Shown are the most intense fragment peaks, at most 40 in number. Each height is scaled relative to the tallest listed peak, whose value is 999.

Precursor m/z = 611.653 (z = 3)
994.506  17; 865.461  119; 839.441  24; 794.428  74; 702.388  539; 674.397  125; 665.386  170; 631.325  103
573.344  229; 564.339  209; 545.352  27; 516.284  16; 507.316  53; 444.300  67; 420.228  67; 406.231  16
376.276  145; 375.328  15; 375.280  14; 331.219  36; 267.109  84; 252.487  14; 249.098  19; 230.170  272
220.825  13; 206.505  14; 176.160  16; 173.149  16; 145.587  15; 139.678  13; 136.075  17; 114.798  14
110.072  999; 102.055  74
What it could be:
- (tmt)-TLEEHEAETGMK(tmt), probability 0.99
Elemental formula: C72[13C]8H131N17[15N]2O27S
Monoisotopic mass: 1831.9392 Da
Matched intensity: 92%
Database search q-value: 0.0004
Species: Homo sapiens
Stretches of unproven order: none
Peak identities: {"E immonium": 102.055, "H immonium": 110.072, "tag ion": 230.170, "int EH-H2O": 249.098, "int EH": 267.109, "b1+": 331.219, "y1+": 376.276, "b5++": 420.228, "b2+": 444.300, "y2+": 507.316, "a3+": 545.352, "y3+": 564.339, "b3+": 573.344, "y4+": 665.386, "a4+": 674.397, "b4+": 702.388, "y5+": 794.428, "b5+": 839.441, "y6+": 865.461, "y7+": 994.506}

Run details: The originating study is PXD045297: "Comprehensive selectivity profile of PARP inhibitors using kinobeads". The biological source of the sample is Homo sapiens. Sample conditions: material: lysate mix of HEK293, K-562, HepG2 cells and placenta; method: kinobeads pull-down, TMT labelled. Digestion of the proteins employed trypsin.